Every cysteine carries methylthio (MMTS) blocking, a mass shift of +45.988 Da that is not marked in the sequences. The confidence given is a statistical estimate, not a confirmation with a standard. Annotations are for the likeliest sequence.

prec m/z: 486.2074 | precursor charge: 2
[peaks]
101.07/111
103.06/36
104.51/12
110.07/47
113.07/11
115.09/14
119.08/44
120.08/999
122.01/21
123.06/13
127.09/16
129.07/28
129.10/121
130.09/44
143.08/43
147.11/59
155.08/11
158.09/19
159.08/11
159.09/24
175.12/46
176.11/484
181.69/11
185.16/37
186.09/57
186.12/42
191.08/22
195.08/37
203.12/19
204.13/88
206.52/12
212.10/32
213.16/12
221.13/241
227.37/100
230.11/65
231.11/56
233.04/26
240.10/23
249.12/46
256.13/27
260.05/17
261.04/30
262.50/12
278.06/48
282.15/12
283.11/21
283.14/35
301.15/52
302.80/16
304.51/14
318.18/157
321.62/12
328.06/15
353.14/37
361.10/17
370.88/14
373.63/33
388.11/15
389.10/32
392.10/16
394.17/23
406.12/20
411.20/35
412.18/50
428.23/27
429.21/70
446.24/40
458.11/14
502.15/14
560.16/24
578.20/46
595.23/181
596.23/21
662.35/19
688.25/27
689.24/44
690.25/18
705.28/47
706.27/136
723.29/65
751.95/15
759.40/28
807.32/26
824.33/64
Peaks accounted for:
147.11  y(1) +K
204.13  y(2) +G
318.18  y(3) +N
446.24  y(4) +Q
595.23  y(5) +C
723.29  y(6) +Q
824.33  y(7) +T
249.12  b(2) +FT
129.10  y(1)-18
130.09  y(1)-17
186.12  y(2)-18
301.15  y(3)-17
428.23  y(4)-18
429.21  y(4)-17
578.20  y(5)-17
706.27  y(6)-17
807.32  y(7)-17
231.11  b(2)-18
221.13  a(2)
212.10  internal TQ-18
230.11  internal TQ
278.06  internal QC
392.10  internal CQN
406.12  internal QCQ
101.07  Q immonium
120.08  F immonium
Possible identities:
1) FTQCQNGK (99%)
Modifications: only the fixed ones; Formula: C39H62N12O13S2; Calculated mass: 970.4001 Da; Share of listed intensity explained: 59%; Backbone bonds with an ion: 7 of 7; Organism: Homo sapiens; Neutral mass: 970.400 Da; Residues whose order the peaks leave open: none

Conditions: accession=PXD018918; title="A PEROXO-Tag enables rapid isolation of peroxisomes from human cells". Sample: Homo sapiens. The sample: strain: HEK293T; material: whole-cell lysate; extract: none (whole-cell digest); pool: Control-PEROXO and HA-PEROXO cells combined, high pH fractionated. Digestion of the proteins employed trypsin. Mass spectrometer: Q Exactive HF-X.